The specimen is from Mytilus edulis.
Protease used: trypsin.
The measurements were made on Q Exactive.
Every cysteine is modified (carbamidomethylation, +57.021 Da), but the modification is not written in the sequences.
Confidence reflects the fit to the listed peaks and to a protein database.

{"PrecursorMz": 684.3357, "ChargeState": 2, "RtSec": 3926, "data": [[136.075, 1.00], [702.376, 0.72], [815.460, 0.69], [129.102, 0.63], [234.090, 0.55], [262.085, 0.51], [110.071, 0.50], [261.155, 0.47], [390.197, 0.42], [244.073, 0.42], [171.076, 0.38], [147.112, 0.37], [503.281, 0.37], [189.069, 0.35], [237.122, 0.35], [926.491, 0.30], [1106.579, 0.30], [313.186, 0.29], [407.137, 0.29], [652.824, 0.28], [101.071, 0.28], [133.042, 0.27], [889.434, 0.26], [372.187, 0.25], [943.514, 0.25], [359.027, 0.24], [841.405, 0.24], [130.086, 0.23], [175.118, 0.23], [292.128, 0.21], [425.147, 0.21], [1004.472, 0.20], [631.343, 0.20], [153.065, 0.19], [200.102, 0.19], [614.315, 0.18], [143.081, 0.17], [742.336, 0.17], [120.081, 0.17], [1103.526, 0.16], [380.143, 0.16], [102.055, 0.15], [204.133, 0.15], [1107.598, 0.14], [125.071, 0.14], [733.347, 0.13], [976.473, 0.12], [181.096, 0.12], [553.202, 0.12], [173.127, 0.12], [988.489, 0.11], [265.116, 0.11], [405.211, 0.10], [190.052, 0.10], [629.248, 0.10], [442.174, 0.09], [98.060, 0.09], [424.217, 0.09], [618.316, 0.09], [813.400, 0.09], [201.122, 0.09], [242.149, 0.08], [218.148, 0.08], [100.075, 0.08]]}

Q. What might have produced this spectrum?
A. CTYQLAQIEGGK
Probability: 0.99

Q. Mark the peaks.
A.
* 101.071 = immonium Q
* 102.055 = immonium E
* 129.102 = y1-H2O
* 130.086 = y1-NH3
* 133.042 = a1
* 136.075 = immonium Y
* 147.112 = y1
* 200.102 = int(AQ)
* 204.133 = y2
* 234.090 = a2
* 237.122 = int(TY-CO)
* 242.149 = int(QL)
* 244.073 = b2-H2O
* 261.155 = y3
* 262.085 = b2
* 265.116 = int(TY)
* 292.128 = int(YQ)
* 313.186 = int(QLA)
* 372.187 = y4-H2O
* 390.197 = y4
* 405.211 = int(YQL)
* 407.137 = b3-H2O
* 425.147 = b3
* 503.281 = y5
* 553.202 = b4
* 614.315 = y6-NH3
* 631.343 = y6
* 702.376 = y7
* 815.460 = y8
* 926.491 = y9-NH3
* 943.514 = y9
* 1106.579 = y10

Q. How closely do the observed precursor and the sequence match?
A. m/z calculated: 684.3348. Resulting error: +1.3 ppm.

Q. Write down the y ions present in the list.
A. y1, y2, y3, y4, y5, y6, y7, y8, y9 and y10.

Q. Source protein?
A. RMDN3 (MEDL_47983, A0A8S3TVW5), residues 155 to 166.